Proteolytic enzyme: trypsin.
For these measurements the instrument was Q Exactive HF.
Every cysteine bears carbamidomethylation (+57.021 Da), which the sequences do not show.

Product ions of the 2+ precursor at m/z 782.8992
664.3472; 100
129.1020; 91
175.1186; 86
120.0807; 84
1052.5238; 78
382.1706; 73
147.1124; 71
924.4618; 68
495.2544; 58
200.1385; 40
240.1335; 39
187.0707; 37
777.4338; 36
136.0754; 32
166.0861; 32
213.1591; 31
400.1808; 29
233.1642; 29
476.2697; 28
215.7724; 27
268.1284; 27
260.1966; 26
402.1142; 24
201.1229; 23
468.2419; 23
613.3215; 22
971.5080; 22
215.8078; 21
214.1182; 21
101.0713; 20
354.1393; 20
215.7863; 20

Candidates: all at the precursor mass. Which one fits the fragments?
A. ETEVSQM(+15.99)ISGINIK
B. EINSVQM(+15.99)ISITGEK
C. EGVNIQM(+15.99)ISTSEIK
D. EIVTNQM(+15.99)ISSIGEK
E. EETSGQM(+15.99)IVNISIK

Candidate C: EGVNIQM(+15.99)ISTSEIK.

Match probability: 99%
Fragment assignments: 101.07: imm Q; 129.10: y1-18; 147.11: y1; 187.07: b2; 201.12: IS internal; 214.12: VN internal; 260.20: y2; 268.13: b3-18; 382.17: b4-18; 400.18: b4; 476.27: y4; 495.25: b5-18; 664.35: y6; 777.43: y7; 924.46: y8; 1052.52: y9